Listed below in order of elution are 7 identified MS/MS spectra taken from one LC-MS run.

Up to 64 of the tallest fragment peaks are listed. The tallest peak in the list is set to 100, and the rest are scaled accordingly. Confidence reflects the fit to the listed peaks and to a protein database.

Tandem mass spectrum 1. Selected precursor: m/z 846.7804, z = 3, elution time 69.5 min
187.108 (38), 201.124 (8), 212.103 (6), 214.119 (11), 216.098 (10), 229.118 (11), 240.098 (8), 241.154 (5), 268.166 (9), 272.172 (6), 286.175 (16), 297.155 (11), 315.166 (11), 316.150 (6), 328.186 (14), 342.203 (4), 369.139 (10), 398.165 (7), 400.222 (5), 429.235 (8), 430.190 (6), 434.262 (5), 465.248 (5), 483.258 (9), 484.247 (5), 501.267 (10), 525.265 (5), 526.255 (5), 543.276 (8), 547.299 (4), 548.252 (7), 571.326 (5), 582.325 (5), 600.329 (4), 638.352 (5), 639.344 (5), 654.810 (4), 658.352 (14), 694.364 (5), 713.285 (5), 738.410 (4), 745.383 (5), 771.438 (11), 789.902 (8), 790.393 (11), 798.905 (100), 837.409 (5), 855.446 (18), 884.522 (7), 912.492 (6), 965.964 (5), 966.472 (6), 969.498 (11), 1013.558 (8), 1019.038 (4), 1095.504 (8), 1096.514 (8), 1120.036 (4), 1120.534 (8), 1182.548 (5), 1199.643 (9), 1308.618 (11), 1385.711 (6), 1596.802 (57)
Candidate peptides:
1) SVVNTVDLIPNGEWEILSHSTVK selected as M+1 | 0.99
Modifications: none
Elemental formula: C113H181N29O37
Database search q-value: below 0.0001
Marked peaks: 798.905 = y14(2+), 1596.802 = y14, 187.108 = b2, 855.446 = y15(2+), 286.175 = b3, 658.352 = y6, 328.186 = int(VDL), 790.393 = y14-NH3(2+), 297.155 = int(VNT-H2O), 214.119 = int(VN), 229.118 = int(DL), 969.498 = y17(2+), 315.166 = int(VNT), 771.438 = y7, 216.098 = int(NT), 501.267 = b5, 268.166 = b3-H2O, 483.258 = b5-H2O, 1199.643 = y10, 201.124 = int(TV), 1013.558 = y9, 429.235 = int(TVDL), 789.902 = y14-H2O(2+), 398.165 = int(PNGE), 884.522 = y8, 212.103 = int(PN), 1385.711 = y12, 316.150 = int(TVD), 571.326 = y5, 582.325 = b6-H2O, 484.247 = b5-NH3, 713.285 = int(PNGEWE), 434.262 = y4, 400.222 = b4, 600.329 = b6, 1019.038 = y18(2+), 342.203 = int(DLI)

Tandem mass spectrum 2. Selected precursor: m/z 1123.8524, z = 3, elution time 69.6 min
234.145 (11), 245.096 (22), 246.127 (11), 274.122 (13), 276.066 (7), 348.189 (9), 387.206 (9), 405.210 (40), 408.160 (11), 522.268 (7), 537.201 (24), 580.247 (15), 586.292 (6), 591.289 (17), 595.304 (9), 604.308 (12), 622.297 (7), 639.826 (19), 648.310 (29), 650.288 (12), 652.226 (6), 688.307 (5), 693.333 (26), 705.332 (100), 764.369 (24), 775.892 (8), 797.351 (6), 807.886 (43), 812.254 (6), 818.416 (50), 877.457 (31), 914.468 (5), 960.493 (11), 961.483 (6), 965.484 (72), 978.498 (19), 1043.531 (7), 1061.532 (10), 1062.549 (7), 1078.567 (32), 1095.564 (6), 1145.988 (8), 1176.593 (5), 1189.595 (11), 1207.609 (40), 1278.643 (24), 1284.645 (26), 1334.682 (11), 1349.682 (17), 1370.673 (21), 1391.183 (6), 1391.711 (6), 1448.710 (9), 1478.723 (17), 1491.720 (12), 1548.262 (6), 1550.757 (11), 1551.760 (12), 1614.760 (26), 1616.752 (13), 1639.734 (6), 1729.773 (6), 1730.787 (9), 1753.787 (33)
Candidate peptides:
1) AANDAHIALTTQAAEC[Carbamidomethyl]DPM[Oxidation]YEIFLGGWGNSK selected as M+2 | 0.95
Modifications: carbamidomethylation on C16 and oxidation on M19
Elemental formula: C146H219N39O49S2
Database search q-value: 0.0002
Marked peaks: 705.332 = y7, 965.484 = y9, 818.416 = y8, 807.886 = y14(2+), 1207.609 = b12, 405.210 = y4, 1753.787 = b17, 1078.567 = y10, 877.457 = b9, 648.310 = y6, 693.333 = b7, 1614.760 = y14, 1278.643 = b13, 764.369 = b8, 537.201 = int(PM[Oxidation]YE), 245.096 = int(PM[Oxidation]), 1370.673 = y12, 639.826 = b13(2+), 978.498 = b10, 591.289 = y5, 1478.723 = b15, 1349.682 = b14, 580.247 = b6, 650.288 = int(PM[Oxidation]YEI), 604.308 = b12(2+), 1551.760 = y14-CH4SO+i, 1189.595 = b12-H2O, 1550.757 = y14-CH4SO, 234.145 = y2, 408.160 = int(PM[Oxidation]Y), 960.493 = b10-H2O, 1061.532 = b11-H2O, 348.189 = y3, 595.304 = b12-H2O(2+), 276.066 = int(C[Carbamidomethyl]D), 797.351 = int(PM[Oxidation]YEIF), 961.483 = b10-NH3, 688.307 = y7-NH3

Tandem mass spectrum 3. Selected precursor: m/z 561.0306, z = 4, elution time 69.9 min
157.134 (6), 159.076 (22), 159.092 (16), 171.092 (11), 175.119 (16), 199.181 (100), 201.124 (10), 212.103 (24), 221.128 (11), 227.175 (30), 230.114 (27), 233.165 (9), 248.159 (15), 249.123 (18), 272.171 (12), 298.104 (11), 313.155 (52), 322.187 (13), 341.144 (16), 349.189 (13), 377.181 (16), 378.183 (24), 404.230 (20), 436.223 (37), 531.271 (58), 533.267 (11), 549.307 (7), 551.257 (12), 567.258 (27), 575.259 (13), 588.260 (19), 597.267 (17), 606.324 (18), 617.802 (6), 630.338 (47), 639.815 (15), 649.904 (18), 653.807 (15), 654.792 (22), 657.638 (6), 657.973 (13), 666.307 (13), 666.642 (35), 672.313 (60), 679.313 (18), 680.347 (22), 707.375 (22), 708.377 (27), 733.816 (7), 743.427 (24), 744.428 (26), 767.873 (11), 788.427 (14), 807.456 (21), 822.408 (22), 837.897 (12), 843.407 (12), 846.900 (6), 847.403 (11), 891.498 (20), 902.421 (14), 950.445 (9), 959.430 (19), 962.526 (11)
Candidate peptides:
1) IIPNESEGTLTIIDTGIGMTK, carrying a calcium ion in place of two protons (+37.947 Da) at an undetermined site | 0.90
Marked peaks: 199.181 = a2, 436.223 = y4, 227.175 = b2, 707.375 = y7, 822.408 = y8, 959.430 = y18(2+), 606.324 = y6, 341.144 = int(PNE), 248.159 = y2, 902.421 = y17(2+), 837.897 = y16(2+), 950.445 = y18-H2O(2+), 549.307 = y5

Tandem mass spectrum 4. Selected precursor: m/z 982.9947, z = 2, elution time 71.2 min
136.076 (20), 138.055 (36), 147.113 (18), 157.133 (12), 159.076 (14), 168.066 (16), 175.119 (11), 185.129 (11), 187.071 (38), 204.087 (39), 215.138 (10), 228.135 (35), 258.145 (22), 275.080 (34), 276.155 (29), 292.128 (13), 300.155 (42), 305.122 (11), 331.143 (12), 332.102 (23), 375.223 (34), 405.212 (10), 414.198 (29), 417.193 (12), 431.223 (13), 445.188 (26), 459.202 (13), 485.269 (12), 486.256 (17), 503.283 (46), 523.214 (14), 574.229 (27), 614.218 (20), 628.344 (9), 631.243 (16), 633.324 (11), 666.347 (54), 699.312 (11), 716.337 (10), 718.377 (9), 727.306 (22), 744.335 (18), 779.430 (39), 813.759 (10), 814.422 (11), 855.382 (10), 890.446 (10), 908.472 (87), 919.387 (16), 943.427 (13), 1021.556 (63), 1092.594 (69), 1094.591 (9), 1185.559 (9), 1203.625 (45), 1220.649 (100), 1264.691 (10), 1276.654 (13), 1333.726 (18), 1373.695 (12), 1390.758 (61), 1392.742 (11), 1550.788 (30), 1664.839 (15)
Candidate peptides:
1) DALNC[Carbamidomethyl]GIQAIELYQVEK selected as M+1 | 0.99
Modifications: carbamidomethylation on C5
Elemental formula: C85H138N22O29S
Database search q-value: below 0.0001
Marked peaks: 1220.649 = y10, 908.472 = y7, 1092.594 = y9, 1021.556 = y8, 1390.758 = y12, 666.347 = y5, 503.283 = y4, 1203.625 = y10-NH3, 300.155 = b3, 779.430 = y6, 187.071 = b2, 228.135 = int(LN), 275.080 = int(NC[Carbamidomethyl]), 375.223 = y3, 1550.788 = y13, 414.198 = b4, 276.155 = y2, 574.229 = b5, 445.188 = int(LNC[Carbamidomethyl]G), 332.102 = int(NC[Carbamidomethyl]G), 258.145 = y2-H2O, 727.306 = b7-NH3, 136.076 = immonium Y, 614.218 = b6-NH3, 147.113 = y1, 1333.726 = y11, 744.335 = b7, 486.256 = y4-NH3, 1664.839 = y14, 159.076 = a2, 943.427 = b9, 459.202 = int(ALNC[Carbamidomethyl]), 292.128 = int(YQ), 485.269 = y4-H2O, 331.143 = int(C[Carbamidomethyl]GI), 157.133 = int(AL-CO), 185.129 = int(AL), 716.337 = a7, 405.212 = int(LYQ), 1185.559 = b11

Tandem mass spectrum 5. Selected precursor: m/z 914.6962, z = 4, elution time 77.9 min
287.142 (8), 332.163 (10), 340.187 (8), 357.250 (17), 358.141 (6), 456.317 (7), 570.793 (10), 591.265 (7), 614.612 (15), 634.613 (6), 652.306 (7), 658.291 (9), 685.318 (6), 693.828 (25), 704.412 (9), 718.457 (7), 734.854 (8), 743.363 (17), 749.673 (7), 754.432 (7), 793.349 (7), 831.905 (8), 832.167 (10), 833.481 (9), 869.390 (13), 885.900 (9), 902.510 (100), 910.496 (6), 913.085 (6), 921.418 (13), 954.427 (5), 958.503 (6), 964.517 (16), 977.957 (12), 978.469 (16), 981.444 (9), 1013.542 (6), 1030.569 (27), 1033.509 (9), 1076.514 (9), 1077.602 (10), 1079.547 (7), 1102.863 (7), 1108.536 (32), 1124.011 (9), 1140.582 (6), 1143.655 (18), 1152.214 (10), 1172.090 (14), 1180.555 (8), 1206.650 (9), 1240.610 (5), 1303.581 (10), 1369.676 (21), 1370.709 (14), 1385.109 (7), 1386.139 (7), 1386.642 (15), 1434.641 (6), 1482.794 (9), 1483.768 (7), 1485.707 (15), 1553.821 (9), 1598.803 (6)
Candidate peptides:
1) TVMPEIFDQNHPSQPDHQAIYELMDYVVLPK selected as M+1 | 0.85
Modifications: none
Elemental formula: C165H248N40O50S2
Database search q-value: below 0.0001
Marked peaks: 1108.536 = y28(3+), 357.250 = y3, 964.517 = y8, 1172.090 = y20(2+), 1077.602 = y9, 332.163 = b3, 1152.214 = y29(3+), 833.481 = y7, 1482.794 = y12, 1553.821 = y13, 1206.650 = y10, 340.187 = int(PEI), 718.457 = y6, 456.317 = y4, 958.503 = y16-H2O(2+), 358.141 = int(MPE), 1240.610 = y21(2+)

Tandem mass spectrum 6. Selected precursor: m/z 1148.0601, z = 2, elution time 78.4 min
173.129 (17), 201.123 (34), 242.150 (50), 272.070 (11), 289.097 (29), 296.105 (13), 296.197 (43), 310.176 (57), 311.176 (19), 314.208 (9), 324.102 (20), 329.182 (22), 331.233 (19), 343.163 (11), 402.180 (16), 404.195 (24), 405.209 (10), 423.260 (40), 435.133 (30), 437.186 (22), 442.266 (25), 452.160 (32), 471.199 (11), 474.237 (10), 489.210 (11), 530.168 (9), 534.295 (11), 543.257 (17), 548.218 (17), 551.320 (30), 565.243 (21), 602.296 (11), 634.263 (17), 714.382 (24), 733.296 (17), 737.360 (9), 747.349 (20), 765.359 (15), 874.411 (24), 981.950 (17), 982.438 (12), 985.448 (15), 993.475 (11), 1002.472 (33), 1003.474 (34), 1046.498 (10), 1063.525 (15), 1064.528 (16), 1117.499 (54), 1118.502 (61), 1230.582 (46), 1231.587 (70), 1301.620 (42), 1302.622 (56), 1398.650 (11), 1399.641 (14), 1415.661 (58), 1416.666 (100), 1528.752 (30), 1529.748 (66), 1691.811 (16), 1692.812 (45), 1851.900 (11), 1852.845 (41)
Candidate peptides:
1) LSIQC[Carbamidomethyl]YLNALDQC[Carbamidomethyl]YQLYK selected as M+2 | 0.99
Modifications: carbamidomethylation on C5 and carbamidomethylation on C13
Elemental formula: C102H157N25O31S2
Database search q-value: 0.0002
Marked peaks: 1416.666 = y11+i, 1231.587 = y9+i, 1529.748 = y12+i, 1118.502 = y8+i, 1415.661 = y11, 310.176 = y2, 1302.622 = y10+i, 1117.499 = y8, 242.150 = int(IQ), 1230.582 = y9, 1692.812 = y13+i, 296.197 = b3-H2O, 1301.620 = y10, 1852.845 = b15-H2O, 423.260 = y3, 201.123 = b2, 1003.474 = y7+i, 1002.472 = y7, 452.160 = int(QC[Carbamidomethyl]Y), 551.320 = y4, 1528.752 = y12, 289.097 = int(QC[Carbamidomethyl]), 442.266 = b4, 874.411 = y6, 714.382 = y5, 329.182 = int(SIQ), 437.186 = int(C[Carbamidomethyl]YL), 565.243 = int(IQC[Carbamidomethyl]Y), 324.102 = int(C[Carbamidomethyl]Y), 747.349 = b6-H2O, 173.129 = a2, 1064.528 = b9+i, 402.180 = int(IQC[Carbamidomethyl]), 1691.811 = y13, 985.448 = y7-NH3, 1063.525 = b9, 765.359 = b6, 296.105 = int(C[Carbamidomethyl]Y-CO), 602.296 = b5, 534.295 = y4-NH3, 489.210 = int(SIQC[Carbamidomethyl]), 1046.498 = b9-NH3, 314.208 = b3, 737.360 = a6

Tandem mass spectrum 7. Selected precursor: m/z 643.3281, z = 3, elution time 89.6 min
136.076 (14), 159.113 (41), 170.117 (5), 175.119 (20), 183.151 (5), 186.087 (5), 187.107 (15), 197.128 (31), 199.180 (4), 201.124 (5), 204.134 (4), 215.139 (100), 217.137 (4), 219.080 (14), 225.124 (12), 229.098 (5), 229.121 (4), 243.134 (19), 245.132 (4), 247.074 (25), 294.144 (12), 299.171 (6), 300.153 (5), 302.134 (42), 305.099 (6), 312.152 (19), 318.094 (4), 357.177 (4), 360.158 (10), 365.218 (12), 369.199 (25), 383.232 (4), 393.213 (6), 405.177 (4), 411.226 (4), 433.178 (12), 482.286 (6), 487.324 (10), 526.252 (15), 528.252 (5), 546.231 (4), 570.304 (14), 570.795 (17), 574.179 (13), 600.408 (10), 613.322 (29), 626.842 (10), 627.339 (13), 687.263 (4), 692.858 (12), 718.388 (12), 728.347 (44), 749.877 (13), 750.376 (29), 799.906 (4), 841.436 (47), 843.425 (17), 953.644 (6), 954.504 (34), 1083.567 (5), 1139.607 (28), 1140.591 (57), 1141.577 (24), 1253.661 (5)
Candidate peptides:
1) EISVDMIGQ[Deamidated]ILDMLGHR | 0.98
Modifications: deamidation on Q9
Elemental formula: C82H138N22O27S2
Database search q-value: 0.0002
Marked peaks: 215.139 = a2, 1140.591 = y10, 841.436 = y7, 728.347 = y6, 302.134 = int(SVD), 159.113 = int(SV-CO), 954.504 = y8, 613.322 = y5, 750.376 = y13(2+), 247.074 = int(DM), 369.199 = y3, 175.119 = y1, 312.152 = b3-H2O, 243.134 = b2, 570.795 = y10(2+), 843.425 = y15(2+), 526.252 = b5-H2O, 187.107 = int(SV), 219.080 = int(DM-CO), 627.339 = y11(2+), 225.124 = b2-H2O, 433.178 = int(SVDM), 692.858 = y12(2+), 360.158 = int(DMI), 482.286 = y4, 201.124 = int(IS), 300.153 = int(IGQ[Deamidated]), 1083.567 = y9, 1253.661 = y11, 217.137 = int(MI-CO), 245.132 = int(MI), 799.906 = y14(2+), 411.226 = b4-H2O, 229.121 = int(LD)

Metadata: This one is from Psylliodes chrysocephalus. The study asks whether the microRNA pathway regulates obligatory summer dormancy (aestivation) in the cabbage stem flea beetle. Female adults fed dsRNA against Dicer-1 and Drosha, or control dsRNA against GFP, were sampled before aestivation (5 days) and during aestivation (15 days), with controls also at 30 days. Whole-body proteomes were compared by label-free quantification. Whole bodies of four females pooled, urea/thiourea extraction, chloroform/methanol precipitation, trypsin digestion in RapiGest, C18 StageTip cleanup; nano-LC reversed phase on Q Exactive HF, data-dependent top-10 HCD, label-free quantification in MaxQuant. Experimental condition: material: whole body, adult females (pool of 4). The sample was digested using trypsin. Ion dissociation was performed by HCD.